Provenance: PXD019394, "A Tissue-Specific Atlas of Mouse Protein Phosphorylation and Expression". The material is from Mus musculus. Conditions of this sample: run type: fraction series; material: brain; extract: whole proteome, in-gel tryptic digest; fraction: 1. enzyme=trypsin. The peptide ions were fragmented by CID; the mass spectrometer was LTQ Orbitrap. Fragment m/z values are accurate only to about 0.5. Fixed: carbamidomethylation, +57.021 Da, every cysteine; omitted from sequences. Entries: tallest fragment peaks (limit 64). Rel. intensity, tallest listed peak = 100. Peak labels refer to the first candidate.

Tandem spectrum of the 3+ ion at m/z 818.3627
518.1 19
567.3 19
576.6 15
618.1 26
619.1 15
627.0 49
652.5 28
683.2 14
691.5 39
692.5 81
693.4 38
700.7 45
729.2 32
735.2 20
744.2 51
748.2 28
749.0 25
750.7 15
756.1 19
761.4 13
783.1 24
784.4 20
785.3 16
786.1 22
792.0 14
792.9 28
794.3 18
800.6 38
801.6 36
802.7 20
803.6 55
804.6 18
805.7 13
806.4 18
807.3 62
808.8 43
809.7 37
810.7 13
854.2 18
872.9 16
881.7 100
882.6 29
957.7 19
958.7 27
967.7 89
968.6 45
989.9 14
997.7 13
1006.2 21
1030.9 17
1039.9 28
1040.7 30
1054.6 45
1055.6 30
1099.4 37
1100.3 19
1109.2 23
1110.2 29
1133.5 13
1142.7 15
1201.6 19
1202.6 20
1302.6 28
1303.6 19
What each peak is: 692.5: y6, 807.3: y7, 967.7: y8, 1054.6: y9, 1201.6: y10, 1302.6: y11, 1109.2: y21²⁺, 576.6: b12²⁺, 627.0: b13²⁺, 700.7: b14²⁺, 744.2: b15²⁺, 881.7: b17²⁺, 958.7: b19²⁺, 691.5: b14-H2O²⁺, 693.4: y6 M+1, 968.6: y8 M+1, 1055.6: y9 M+1, 1303.6: y11 M+1
Proposed peptide: VHDGGHFAGSSVTFSCDPGYSLR
Certainty: 0.90
PTMs: only the fixed ones
Chemical formula: C106H153N31O35S
Share of listed intensity explained: 44%
Cleavages seen: 8 of 22
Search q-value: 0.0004
From protein: CUB and Sushi multiple domains 2 (Csmd2, V9GX34)
Measured neutral mass: 2452.066 Da